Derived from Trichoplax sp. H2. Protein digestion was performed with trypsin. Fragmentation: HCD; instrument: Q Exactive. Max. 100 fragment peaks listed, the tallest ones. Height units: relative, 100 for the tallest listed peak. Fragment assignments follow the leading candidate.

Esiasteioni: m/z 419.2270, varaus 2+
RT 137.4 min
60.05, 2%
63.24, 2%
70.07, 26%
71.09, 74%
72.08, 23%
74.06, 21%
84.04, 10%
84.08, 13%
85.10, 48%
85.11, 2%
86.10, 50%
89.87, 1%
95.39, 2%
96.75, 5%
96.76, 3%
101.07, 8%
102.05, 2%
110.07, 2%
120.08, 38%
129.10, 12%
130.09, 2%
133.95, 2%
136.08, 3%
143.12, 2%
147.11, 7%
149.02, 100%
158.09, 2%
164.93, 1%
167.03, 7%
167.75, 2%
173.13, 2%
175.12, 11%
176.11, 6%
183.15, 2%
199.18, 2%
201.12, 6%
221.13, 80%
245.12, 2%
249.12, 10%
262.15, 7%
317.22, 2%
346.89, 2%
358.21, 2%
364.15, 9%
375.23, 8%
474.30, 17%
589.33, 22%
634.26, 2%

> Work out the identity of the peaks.
175.12 -> y1 | 262.15 -> y2 | 375.23 -> y3 | 474.30 -> y4 | 589.33 -> y5 | 249.12 -> b2 | 364.15 -> b3 | 158.09 -> y1-NH3 | 245.12 -> y2-NH3 | 358.21 -> y3-NH3 | 74.06 -> a1 | 221.13 -> a2 | 173.13 -> int(LS-CO) | 201.12 -> int(LS) | 60.05 -> immonium S | 72.08 -> immonium V | 86.10 -> immonium L/I | 120.08 -> immonium F

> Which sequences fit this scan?
1) TFDVLSR - 0.99

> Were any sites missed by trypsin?
Missed cleavages: none.

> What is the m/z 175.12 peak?
m/z 175.12 represents y1, namely the last residue (R), charge 1+.

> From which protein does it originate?
Triosephosphate isomerase (TRIADDRAFT_38509, B3SCI7, Trichoplax adhaerens), residues 139 to 145.

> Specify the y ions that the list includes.
y1, y2, y3, y4 and y5.